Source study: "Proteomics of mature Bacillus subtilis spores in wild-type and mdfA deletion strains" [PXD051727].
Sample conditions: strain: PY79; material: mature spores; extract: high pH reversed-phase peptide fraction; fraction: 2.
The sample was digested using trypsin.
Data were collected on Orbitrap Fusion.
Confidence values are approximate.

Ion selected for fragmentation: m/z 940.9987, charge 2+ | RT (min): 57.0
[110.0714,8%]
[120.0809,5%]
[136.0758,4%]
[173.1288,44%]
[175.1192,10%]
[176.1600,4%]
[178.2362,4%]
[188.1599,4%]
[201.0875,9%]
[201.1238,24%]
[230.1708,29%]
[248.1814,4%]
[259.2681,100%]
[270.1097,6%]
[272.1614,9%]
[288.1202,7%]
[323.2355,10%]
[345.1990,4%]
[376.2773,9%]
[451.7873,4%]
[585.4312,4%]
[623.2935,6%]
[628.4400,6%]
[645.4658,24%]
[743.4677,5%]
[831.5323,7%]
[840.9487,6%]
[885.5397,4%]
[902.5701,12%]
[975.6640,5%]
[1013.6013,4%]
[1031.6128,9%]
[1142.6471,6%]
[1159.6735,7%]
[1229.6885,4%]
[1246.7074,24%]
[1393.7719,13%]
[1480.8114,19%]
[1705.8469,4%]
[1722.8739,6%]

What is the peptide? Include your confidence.
TVAESFSQEAADK[TMT6plex]LR - 0.99

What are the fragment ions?
imm F = 120.0809, a2+ = 173.1288, y1+ = 175.1192, int AE = 201.0875, b2+ = 201.1238, whole tag = 230.1708, int AES-H2O = 270.1097, b3+ = 272.1614, int AES = 288.1202, y3-NH3+ = 628.4400, y3+ = 645.4658, y4-NH3+ = 743.4677, y5+ = 831.5323, y13++ = 840.9487, y6-NH3+ = 885.5397, y6+ = 902.5701, y7-H2O+ = 1013.6013, y7+ = 1031.6128, y8-NH3+ = 1142.6471, y8+ = 1159.6735, y9-NH3+ = 1229.6885, y9+ = 1246.7074, y10+ = 1393.7719, y11+ = 1480.8114